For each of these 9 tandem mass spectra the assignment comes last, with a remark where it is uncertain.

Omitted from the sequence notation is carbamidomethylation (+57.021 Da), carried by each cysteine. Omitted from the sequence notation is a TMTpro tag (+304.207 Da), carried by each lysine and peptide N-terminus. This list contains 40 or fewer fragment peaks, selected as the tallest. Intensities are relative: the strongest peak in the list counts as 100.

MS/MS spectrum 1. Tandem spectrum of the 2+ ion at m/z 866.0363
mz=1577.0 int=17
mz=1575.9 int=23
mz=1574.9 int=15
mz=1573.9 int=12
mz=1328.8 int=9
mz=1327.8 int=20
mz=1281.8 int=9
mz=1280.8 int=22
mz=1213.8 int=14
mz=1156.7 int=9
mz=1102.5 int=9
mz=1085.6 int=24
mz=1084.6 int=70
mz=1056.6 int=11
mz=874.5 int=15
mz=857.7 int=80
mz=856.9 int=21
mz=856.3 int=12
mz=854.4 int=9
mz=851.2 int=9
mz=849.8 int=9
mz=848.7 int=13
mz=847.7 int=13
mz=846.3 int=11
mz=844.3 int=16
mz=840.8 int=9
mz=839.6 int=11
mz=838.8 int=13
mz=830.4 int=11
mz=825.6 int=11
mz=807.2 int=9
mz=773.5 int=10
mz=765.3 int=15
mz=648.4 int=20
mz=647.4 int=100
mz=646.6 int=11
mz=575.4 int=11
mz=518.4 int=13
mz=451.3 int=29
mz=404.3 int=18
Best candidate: VNGPTTPIPVK
Estimated probability: 99%
Alternatives: -
Observed mass: 1730.058 Da | Specificity: one end was not made by the enzyme
Peak labels: {"647.4": "y3", "1084.6": "b8", "451.3": "y1", "1085.6": "b8 13C", "1280.8": "b10", "856.9": "precursor-18^2", "648.4": "y3 13C", "1327.8": "y10", "404.3": "b1", "874.5": "b6", "1213.8": "y9", "518.4": "b2", "575.4": "b3", "1056.6": "a8", "773.5": "b5", "1156.7": "y8", "1281.8": "b10 13C", "1328.8": "y10 13C"}

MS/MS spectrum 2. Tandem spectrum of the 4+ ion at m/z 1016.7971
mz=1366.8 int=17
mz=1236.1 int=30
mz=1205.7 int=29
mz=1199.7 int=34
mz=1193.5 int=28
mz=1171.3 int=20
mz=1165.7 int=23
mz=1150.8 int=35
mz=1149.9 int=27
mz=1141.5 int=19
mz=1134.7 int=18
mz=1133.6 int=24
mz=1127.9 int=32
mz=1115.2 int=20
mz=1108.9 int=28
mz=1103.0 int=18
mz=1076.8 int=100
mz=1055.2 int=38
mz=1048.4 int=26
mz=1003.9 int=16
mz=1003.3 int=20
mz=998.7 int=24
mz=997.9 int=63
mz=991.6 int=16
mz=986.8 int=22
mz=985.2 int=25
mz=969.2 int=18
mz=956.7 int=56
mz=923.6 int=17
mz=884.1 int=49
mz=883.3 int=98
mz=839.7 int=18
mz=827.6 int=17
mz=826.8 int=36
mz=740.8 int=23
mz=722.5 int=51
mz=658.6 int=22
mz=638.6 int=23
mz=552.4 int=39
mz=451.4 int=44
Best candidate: GIFVEGLSCVLDGIFGTGN[Deamidated]GSTSSSPNIGVLGITK selected as M+1
Estimated probability: 75%
Alternatives: GIFVEGLSCVLDGIFGTGNGSTSSSPN[Deamidated]IGVLGITK selected as M+1, probability 5%; GIFVEGLSCVLDGIFGTGNGSTSSSPNIGVLGITK selected as M+2, probability 5%
A deamidated peptide is hard to tell from a heavier isotope of the unmodified one.
Observed mass: 4063.159 Da (M+1 peak)
Peak labels, taking the likeliest candidate: {"1076.8": "y20^2", "883.3": "y15^2 or b14^2", "997.9": "y18^2", "956.7": "b15^2", "722.5": "y4", "451.4": "y1", "552.4": "y2", "1055.2": "b18-18^2", "1193.5": "b21^2", "1149.9": "b20^2 or y21^2", "1048.4": "y19^2", "985.2": "b16^2", "658.6": "y10^2", "969.2": "y17^2", "839.7": "y14^2", "1366.8": "b10", "991.6": "y7"}

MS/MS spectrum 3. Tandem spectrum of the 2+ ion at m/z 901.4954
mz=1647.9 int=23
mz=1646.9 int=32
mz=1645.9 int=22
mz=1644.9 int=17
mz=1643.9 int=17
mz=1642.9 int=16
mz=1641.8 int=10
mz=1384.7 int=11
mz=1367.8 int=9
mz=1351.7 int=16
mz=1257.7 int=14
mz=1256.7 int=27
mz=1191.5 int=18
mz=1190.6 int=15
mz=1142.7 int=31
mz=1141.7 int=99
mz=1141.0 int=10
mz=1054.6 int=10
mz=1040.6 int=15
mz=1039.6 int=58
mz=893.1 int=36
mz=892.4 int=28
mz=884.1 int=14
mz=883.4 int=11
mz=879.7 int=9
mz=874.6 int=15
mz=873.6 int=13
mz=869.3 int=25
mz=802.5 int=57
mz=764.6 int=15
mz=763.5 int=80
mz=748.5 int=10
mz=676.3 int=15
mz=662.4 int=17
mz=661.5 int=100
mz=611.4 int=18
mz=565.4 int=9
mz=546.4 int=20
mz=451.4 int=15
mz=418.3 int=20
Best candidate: LQN[Deamidated]SYQPTNK
Estimated probability: 99%
Alternatives: -
Observed mass: 1800.976 Da
Peak labels: {"661.5": "b3", "1141.7": "y7", "763.5": "y4", "1039.6": "b6", "1142.7": "y7 13C", "892.4": "precursor-18^2", "1256.7": "y8", "546.4": "b2", "418.3": "b1", "662.4": "b3 13C", "1351.7": "b9", "1040.6": "b6 13C", "874.6": "y5-17", "764.6": "y4 13C", "451.4": "y1", "1257.7": "y8 13C", "873.6": "y5-18", "1384.7": "y9", "1054.6": "y6", "748.5": "b4", "565.4": "y2", "1367.8": "y9-17"}

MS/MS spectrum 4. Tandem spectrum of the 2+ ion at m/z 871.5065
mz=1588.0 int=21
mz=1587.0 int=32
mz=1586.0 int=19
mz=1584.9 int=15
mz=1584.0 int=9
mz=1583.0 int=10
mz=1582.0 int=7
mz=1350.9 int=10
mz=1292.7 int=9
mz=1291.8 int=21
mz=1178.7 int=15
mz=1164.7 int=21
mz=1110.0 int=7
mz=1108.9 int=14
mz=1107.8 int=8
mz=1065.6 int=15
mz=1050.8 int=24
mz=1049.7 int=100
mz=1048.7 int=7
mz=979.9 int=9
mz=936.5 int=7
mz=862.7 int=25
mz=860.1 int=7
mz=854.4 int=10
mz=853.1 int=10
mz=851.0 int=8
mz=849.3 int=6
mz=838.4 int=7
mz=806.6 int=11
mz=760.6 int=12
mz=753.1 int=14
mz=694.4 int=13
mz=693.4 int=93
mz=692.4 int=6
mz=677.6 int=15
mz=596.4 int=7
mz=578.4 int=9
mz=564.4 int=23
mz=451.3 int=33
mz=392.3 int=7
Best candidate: SWN[Deamidated]GSVEILK
Estimated probability: 95%
Alternatives: -
Observed mass: 1740.998 Da
Peak labels: {"1049.7": "y7", "693.4": "b3", "451.3": "y1", "862.7": "precursor-18^2", "1050.8": "y7 13C", "564.4": "y2", "1291.8": "b9", "1164.7": "y8", "1065.6": "b7", "1178.7": "b8", "677.6": "y3", "694.4": "b3 13C", "806.6": "y4", "1350.9": "y9", "1292.7": "b9 13C", "578.4": "b2", "936.5": "b6", "392.3": "b1", "1048.7": "b7-17"}

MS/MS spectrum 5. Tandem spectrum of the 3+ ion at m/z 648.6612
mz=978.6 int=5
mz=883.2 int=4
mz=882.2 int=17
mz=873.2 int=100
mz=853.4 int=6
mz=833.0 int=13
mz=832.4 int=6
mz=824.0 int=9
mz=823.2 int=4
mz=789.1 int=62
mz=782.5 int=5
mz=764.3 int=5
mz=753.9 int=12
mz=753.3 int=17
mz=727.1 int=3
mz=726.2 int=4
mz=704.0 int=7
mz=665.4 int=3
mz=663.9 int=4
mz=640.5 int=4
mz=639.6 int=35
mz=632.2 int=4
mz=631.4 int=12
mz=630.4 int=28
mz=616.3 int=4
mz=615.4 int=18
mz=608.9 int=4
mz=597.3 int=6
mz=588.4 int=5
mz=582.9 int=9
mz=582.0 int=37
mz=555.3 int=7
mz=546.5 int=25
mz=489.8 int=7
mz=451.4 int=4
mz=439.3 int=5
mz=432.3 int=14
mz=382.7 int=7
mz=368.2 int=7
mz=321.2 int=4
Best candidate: GCELVDLADEVASVY
Estimated probability: 90%
Alternatives: -
Observed mass: 1942.962 Da | Specificity: one end was not made by the enzyme
Peak labels: {"873.2": "b14-18^2", "789.1": "b12^2", "582.0": "b8^2", "639.6": "b9^2", "630.4": "b9-18^2", "546.5": "b7^2", "753.3": "b11^2", "882.2": "b14^2", "432.3": "b5^2", "368.2": "y3", "704.0": "b10^2", "832.4": "b13^2", "853.4": "y8", "439.3": "y4", "782.5": "y7", "978.6": "b6"}

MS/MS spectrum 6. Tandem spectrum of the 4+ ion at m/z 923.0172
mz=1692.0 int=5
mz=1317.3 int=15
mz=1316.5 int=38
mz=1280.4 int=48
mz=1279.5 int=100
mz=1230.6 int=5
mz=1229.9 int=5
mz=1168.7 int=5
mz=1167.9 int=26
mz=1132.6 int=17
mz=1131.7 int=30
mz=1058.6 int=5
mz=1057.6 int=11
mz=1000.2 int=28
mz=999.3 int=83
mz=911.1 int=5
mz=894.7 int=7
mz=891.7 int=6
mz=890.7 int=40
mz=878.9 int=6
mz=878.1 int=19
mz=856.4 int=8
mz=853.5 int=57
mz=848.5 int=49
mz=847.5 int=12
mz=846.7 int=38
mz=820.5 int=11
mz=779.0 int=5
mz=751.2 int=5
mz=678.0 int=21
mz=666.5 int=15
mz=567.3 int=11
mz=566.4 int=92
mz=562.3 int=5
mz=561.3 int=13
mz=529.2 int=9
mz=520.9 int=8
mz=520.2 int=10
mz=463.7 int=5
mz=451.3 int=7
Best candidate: SHSGPSSLPEAPLKPPGPLVPPDQQDK selected as M+1
Estimated probability: 85%
Alternatives: -
Observed mass: 3688.040 Da (M+1 peak)
Peak labels: {"1279.5": "b20^2", "566.4": "y2", "999.3": "b14^2", "853.5": "b20^3", "846.7": "y13^2", "1316.5": "y19^2", "1131.7": "y7", "1167.9": "y16^2", "678.0": "b11^2", "878.1": "y19^3", "1132.6": "y7 13C", "666.5": "b14^3", "1057.6": "b8", "567.3": "y2 13C", "820.5": "b19^3", "529.2": "b2 or b8^2", "451.3": "y1", "1692.0": "y13", "1058.6": "b8 13C", "779.0": "y16^3", "1230.6": "y8", "1229.9": "b19^2"}

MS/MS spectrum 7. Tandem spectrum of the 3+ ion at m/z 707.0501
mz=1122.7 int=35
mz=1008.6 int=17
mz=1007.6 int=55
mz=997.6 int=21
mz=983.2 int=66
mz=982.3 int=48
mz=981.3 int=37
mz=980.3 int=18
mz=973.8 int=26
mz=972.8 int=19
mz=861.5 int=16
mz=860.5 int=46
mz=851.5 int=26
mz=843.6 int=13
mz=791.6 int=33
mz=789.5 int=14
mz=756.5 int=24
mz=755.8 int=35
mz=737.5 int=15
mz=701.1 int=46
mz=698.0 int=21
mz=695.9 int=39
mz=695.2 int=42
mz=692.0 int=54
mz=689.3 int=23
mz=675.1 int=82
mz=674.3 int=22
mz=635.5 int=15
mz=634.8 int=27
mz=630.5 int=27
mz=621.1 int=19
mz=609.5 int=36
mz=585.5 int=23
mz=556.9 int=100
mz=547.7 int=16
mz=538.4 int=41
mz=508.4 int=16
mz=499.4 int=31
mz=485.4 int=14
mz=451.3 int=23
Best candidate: ELQNAHN[Deamidated]GVNQASK
Estimated probability: 98%
Alternatives: -
Observed mass: 2118.128 Da
Peak labels: {"556.9": "b7^2", "1007.6": "y7", "692.0": "b10^2", "860.5": "b5", "701.1": "precursor-18^3", "538.4": "y2", "609.5": "y3", "755.8": "b11^2", "1122.7": "y8", "791.6": "b12^2", "499.4": "b6^2", "634.8": "b9^2", "630.5": "y9^2", "851.5": "y5", "585.5": "b8^2", "451.3": "y1", "997.6": "b6", "1008.6": "y7 13C", "861.5": "b5 13C", "737.5": "y4", "789.5": "b4", "843.6": "y13^2"}

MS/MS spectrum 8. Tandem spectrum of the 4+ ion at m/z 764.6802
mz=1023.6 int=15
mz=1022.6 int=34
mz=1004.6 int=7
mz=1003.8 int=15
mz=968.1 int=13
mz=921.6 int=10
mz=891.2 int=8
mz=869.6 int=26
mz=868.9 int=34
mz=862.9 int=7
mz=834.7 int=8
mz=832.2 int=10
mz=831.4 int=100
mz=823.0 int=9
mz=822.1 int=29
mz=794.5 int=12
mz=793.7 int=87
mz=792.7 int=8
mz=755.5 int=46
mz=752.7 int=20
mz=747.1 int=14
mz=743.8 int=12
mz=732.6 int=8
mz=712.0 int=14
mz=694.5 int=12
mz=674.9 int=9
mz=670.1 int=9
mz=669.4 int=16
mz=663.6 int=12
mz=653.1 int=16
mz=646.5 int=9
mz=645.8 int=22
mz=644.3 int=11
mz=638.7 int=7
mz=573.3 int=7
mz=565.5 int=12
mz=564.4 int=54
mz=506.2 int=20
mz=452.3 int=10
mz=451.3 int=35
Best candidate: HSNLM[Oxidation]LEELDKAQEDILK selected as M+1
Estimated probability: 80%
Alternatives: HSN[Deamidated]LM[Oxidation]LEELDKAQEDILK, probability 5%
A deamidated peptide is hard to tell from a heavier isotope of the unmodified one.
Observed mass: 3054.692 Da (M+1 peak)
Peak labels, taking the likeliest candidate: {"831.4": "b16^3", "793.7": "b15^3", "564.4": "y2", "755.5": "b14^3", "451.3": "y1", "868.9": "b17^3", "1003.8": "b12^2", "968.1": "b11^2", "565.5": "y2 13C", "694.5": "b9^2", "921.6": "y5", "452.3": "y1 13C", "834.7": "y9^2", "891.2": "y10^2", "573.3": "b7^2"}

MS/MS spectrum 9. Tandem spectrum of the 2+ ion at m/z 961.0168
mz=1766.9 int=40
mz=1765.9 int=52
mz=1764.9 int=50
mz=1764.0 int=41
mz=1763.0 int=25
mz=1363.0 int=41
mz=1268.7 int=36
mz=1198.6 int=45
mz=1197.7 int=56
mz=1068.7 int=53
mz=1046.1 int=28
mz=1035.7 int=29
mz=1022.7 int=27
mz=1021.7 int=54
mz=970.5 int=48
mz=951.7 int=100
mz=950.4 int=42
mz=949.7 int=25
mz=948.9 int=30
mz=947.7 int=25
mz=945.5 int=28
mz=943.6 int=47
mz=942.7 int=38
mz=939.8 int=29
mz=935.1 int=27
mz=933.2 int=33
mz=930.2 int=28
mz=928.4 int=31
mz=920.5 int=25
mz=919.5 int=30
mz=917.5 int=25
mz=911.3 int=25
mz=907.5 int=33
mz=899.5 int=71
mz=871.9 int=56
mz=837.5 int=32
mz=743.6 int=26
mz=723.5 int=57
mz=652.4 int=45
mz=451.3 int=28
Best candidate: SFLAGGIAGCCAK selected as M+1
Estimated probability: 99%
Alternatives: -
Observed mass: 1920.019 Da (M+1 peak)
Peak labels: {"951.7": "precursor-18^2", "899.5": "y5", "723.5": "b4", "1197.7": "y9", "1021.7": "b8", "970.5": "y6", "1198.6": "y9 13C", "652.4": "b3", "1268.7": "y10", "837.5": "b6", "451.3": "y1", "1022.7": "b8 13C"}

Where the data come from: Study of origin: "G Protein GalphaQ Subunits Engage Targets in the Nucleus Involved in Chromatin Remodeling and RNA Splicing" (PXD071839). organism=Homo sapiens. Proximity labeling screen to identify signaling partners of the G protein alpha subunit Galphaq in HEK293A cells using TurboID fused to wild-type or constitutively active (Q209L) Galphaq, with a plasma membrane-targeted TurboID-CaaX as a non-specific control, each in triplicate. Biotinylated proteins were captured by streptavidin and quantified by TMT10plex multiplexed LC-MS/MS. Conditions of this sample: strain: HEK293A; material: cells; extract: streptavidin pulldown of biotinylated proteins; multiplexed conditions: Galphaq(Q209L)-TurboID, Galphaq(wild type)-TurboID, TurboID-CaaX control. Protein digestion was performed with trypsin. Recorded with CID fragmentation (instrument: Orbitrap Fusion). The fragment scans are low resolution (about ±0.5 m/z).